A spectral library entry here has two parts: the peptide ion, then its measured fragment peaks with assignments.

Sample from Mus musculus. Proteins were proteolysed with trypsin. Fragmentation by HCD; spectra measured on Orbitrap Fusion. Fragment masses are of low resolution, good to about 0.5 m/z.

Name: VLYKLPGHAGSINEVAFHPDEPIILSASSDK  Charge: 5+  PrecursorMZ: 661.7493
129.18 : 27 y1-H2O
130.18 : 13
136.08 : 16 Y immonium
183.19 : 16
185.15 : 18 a2
199.20 : 14
201.18 : 13
211.13 : 11
213.15 : 15 b2
218.13 : 13
227.22 : 11
228.16 : 10
332.22 : 14 y3-NH3
341.30 : 6
342.26 : 6
349.28 : 6 y3
354.14 : 7 y7^2
356.11 : 7
402.25 : 7
436.25 : 18 y4
445.30 : 11
455.09 : 7 b8^2
474.31 : 6
489.41 : 8 y5-H2O
507.28 : 23 y5
562.49 : 17 b11^2
572.28 : 16
573.34 : 15
594.31 : 62 y6
595.40 : 36
618.47 : 13
652.08 : 20
658.07 : 15
658.97 : 44
707.35 : 52 y7
708.41 : 26 y7 iso1
759.22 : 100 b21^3
791.63 : 86 b22^3
792.37 : 32
795.74 : 30
804.45 : 13
819.65 : 15 y15-H2O^2
820.42 : 49 y8
821.52 : 15 y8 iso1
829.35 : 62 b23^3
830.14 : 22
908.81 : 19
909.53 : 12
934.73 : 7 y27^3
935.53 : 11
967.75 : 15 b18^2
968.57 : 8
1074.51 : 5
1075.48 : 4
1080.58 : 6
1109.56 : 4
1136.83 : 4
1137.82 : 10
1138.77 : 15
1139.62 : 6
1229.37 : 4
1235.23 : 4
1243.32 : 28 b23^2
1244.33 : 17
ID confidence: confident

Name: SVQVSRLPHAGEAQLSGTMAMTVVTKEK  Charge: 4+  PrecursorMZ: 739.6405
129.13 : 33 y1-H2O
159.17 : 36 a2
173.22 : 12
175.24 : 13
186.16 : 12
187.17 : 32 b2
201.15 : 17
215.22 : 17
217.22 : 11
228.12 : 9
242.15 : 8
286.26 : 10
303.25 : 10
315.22 : 14 b3
329.25 : 8 b6^2
359.28 : 8
387.32 : 11
404.38 : 13 y3
424.18 : 11
468.43 : 22 y8^2
480.68 : 12
487.59 : 13
488.60 : 13
503.02 : 33 b9^2
505.38 : 21 y4
538.58 : 24 b10^2
554.42 : 16 b16^3
586.94 : 27
591.91 : 22
604.44 : 37 y5
607.27 : 45 b18^3
666.97 : 38 b13^2
693.55 : 44
694.53 : 73
695.27 : 50
730.77 : 59 b14^2
731.41 : 67
735.49 : 100 precursor-H2O^4
736.47 : 47
787.61 : 41 b15^2
804.48 : 49 y7
818.57 : 28
848.68 : 34
859.69 : 42 b17^2
860.56 : 32
881.79 : 31
901.10 : 75 b18-H2O^2
910.18 : 90 b18^2
923.88 : 43 y26^3
924.63 : 47
935.51 : 37 y8
976.66 : 37 y19^2
1001.66 : 24
1006.53 : 44 y9
1007.53 : 23 y9 iso1
1011.25 : 66 b20^2
1012.09 : 36
1093.49 : 23 y21^2
1103.84 : 8
1118.28 : 16 b22-H2O^2
1119.18 : 11
1137.59 : 14 y10
1138.61 : 19
1295.71 : 11 y12
ID confidence: confident

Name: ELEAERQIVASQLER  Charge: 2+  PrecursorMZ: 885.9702
129.21 : 5
136.05 : 3
157.06 : 4 y1-H2O
159.06 : 4
175.09 : 23 y1
187.11 : 14
212.12 : 5
215.09 : 16 a2
216.09 : 4
235.16 : 4
243.11 : 5 b2
287.03 : 5
304.30 : 4 y2
311.52 : 3
329.12 : 3
354.14 : 3 b3-H2O
400.24 : 5 y3-NH3
485.45 : 4
486.70 : 3
515.32 : 3
561.34 : 3
579.32 : 3
591.33 : 4
595.21 : 3
600.48 : 14 y10^2
624.43 : 3
632.40 : 5 y5
633.27 : 4
673.92 : 3
683.37 : 4
700.67 : 17 y12^2
703.44 : 7 y6
710.58 : 4
725.38 : 3
729.56 : 4
742.48 : 4
802.49 : 7 y7
821.51 : 14 y14^2
877.17 : 100 precursor-H2O^2
878.04 : 14
915.60 : 4 y8
916.45 : 3
963.67 : 3
965.51 : 6
967.35 : 3
982.70 : 4
1036.34 : 4
1037.11 : 7
1038.73 : 4
1043.70 : 4 y9
1069.63 : 6
1071.75 : 6
1109.14 : 6
1126.51 : 4
1139.80 : 4
1140.64 : 3
1142.23 : 5
1143.22 : 3
1248.58 : 3
1311.71 : 3 y11-NH3
1383.77 : 3
1570.03 : 3
1596.84 : 5 b14
1597.81 : 7
ID confidence: confident

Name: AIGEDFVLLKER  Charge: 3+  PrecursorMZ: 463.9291
157.11 : 98 a2 or y1-H2O
158.11 : 11
159.13 : 14
175.16 : 13 y1
185.14 : 20 b2
187.11 : 16
202.26 : 6
223.11 : 5
235.10 : 7
263.20 : 7
272.27 : 5
284.94 : 8
302.11 : 23
304.24 : 13 y2
343.02 : 34
359.08 : 10
360.02 : 10
360.92 : 55
421.19 : 10
431.08 : 100
432.19 : 31
447.05 : 27
449.15 : 11
510.46 : 20 y8^2
537.36 : 11
542.38 : 13
545.33 : 29 y4
555.35 : 11
596.34 : 12
603.44 : 85 y10^2
604.27 : 16
608.31 : 14 b11^2
658.39 : 47 y5
659.44 : 18 y5 iso1
671.30 : 20
721.42 : 8
727.35 : 5
728.37 : 6
729.46 : 4
757.48 : 22 y6
758.48 : 10 y6 iso1
813.57 : 1
814.40 : 2
815.43 : 1
840.52 : 1
850.44 : 3
887.52 : 1
904.55 : 7 y7
905.51 : 4 y7 iso1
906.39 : 1
956.51 : 1
1019.61 : 13 y8
1020.57 : 6 y8 iso1
1021.54 : 2
1031.65 : 2
1032.54 : 1
1206.54 : 1
ID confidence: confident

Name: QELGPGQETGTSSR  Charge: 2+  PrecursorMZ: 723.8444
129.11 : 10
130.09 : 5
136.16 : 7
156.96 : 25
159.00 : 20
175.07 : 10 y1
212.09 : 7
213.08 : 9
230.11 : 10 a2
240.16 : 13 b2-H2O
258.12 : 39 b2
262.18 : 8 y2
341.35 : 4
349.06 : 6 y3
353.23 : 9 b3-H2O
354.08 : 15 b3-NH3
371.20 : 20 b3
391.86 : 5
410.22 : 10 b4-H2O
411.28 : 6
424.37 : 9 y8-H2O^2
455.26 : 6
480.99 : 7
481.92 : 8
501.69 : 15
507.35 : 14 y5 or b5-H2O
510.37 : 45 y10^2
521.36 : 12
538.50 : 30
595.48 : 21 y12^2
600.47 : 11
608.25 : 20 y6
609.21 : 11
622.29 : 21
675.47 : 19
676.28 : 18
706.07 : 10
715.06 : 100 precursor-H2O^2
737.31 : 26 y7
757.66 : 11
843.53 : 5
852.42 : 8
853.42 : 5
865.39 : 12 y8
871.69 : 5
892.51 : 6
911.11 : 4
920.80 : 4
922.33 : 16 y9
923.45 : 11 y9 iso1
928.71 : 4
963.82 : 7
1002.70 : 6
1019.47 : 36 y10
1020.50 : 22 y10 iso1
1033.79 : 5
1076.51 : 42 y11
1077.49 : 26 y11 iso1
1117.22 : 4
1189.55 : 26 y12
1190.58 : 19 y12 iso1
1230.71 : 3
1300.51 : 3 y13-H2O
1318.95 : 6
ID confidence: confident